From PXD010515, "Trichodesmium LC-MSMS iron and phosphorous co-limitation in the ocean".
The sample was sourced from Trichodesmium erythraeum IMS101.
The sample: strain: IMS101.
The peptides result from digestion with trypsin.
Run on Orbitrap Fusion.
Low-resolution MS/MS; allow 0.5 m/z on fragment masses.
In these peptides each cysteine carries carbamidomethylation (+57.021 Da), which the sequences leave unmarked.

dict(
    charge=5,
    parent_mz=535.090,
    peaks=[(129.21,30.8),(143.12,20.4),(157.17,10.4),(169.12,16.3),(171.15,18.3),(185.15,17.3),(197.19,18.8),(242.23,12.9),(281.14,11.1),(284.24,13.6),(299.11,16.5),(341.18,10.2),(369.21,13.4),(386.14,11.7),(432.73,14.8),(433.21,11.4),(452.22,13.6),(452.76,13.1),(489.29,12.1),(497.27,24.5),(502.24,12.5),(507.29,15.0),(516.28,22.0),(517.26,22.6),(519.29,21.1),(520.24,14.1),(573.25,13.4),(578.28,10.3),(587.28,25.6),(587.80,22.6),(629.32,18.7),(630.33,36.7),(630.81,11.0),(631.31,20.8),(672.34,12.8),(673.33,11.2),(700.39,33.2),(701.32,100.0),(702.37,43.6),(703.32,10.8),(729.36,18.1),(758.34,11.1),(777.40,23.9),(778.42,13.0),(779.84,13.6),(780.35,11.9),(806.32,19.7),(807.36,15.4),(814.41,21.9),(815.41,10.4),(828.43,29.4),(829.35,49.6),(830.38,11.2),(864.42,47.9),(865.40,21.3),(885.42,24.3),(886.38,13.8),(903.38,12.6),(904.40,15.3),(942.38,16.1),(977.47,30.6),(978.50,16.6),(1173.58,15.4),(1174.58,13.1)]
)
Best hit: KPEFQAIAVEPSNSPVLSGGKPGPHK
Certainty: 90%
Formula: C120H191N33O36 | Theoretical neutral mass: 2670.4129 Da | Backbone bonds with an ion: 12 of 25 | Protein: Cysteine synthase (Tery_1235, Q116I9) | Location: 198-223 | Precursor neutral mass: 2670.414 Da | Residues the ladder does not order: K1-F4, V9-E10, P11-N13, P15-V16, G19-P24, H25-K26
Explained peaks: 129.21 = y1-18 | 284.24 = y2 | 432.73 = y9^2 | 489.29 = y10^2 | 502.24 = b4 | 517.26 = y5-18 | 587.28 = y12^2 | 630.33 = b5 | 630.81 = y13^2 | 701.32 = b6 | 702.37 = b6 13C | 777.40 = y8 | 778.42 = y8 13C | 779.84 = y16^2 | 814.41 = b7 | 815.41 = b7 13C | 864.42 = y9 | 865.40 = y9 13C | 885.42 = b8 | 886.38 = b8 13C | 904.40 = b17^2 | 977.47 = y10 | 978.50 = y10 13C | 1173.58 = y12 | 1174.58 = y12 13C